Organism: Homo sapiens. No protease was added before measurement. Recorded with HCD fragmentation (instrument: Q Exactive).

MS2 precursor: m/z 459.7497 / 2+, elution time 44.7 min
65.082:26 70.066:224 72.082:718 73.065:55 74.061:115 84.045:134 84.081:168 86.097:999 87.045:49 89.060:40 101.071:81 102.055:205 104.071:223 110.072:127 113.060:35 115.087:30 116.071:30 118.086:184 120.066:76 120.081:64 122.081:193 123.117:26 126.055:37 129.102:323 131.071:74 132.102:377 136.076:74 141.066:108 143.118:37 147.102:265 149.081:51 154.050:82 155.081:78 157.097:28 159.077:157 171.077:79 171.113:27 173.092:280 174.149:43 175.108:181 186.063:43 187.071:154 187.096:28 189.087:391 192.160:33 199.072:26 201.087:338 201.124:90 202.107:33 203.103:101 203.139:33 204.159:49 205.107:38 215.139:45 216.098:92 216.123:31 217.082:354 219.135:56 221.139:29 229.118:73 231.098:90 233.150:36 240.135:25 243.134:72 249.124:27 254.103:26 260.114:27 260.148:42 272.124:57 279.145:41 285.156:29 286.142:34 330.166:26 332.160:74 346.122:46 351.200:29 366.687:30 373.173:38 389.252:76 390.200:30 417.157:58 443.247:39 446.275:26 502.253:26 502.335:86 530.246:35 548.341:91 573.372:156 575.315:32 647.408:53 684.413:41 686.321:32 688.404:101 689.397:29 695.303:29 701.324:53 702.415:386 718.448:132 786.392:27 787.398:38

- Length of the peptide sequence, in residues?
  8 residues in total.

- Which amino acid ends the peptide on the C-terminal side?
  Leucine or isoleucine, L/I.

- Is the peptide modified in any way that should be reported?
  No reportable modification.

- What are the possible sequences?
  SEEAIRTL
Match probability: 0.99

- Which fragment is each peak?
  132.102: y1 | 233.150: y2 | 389.252: y3 | 502.335: y4 | 573.372: y5 | 702.415: y6 | 217.082: b2 | 346.122: b3 | 530.246: b5 | 787.398: b7 | 215.139: y2-H2O | 199.072: b2-H2O | 189.087: a2 | 502.253: a5 | 74.061: imm. T | 84.045: imm. E-H2O | 86.097: imm. L/I | 102.055: imm. E

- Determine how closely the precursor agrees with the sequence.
  The deviation from the calculated m/z of 459.7482 is +3.3 ppm.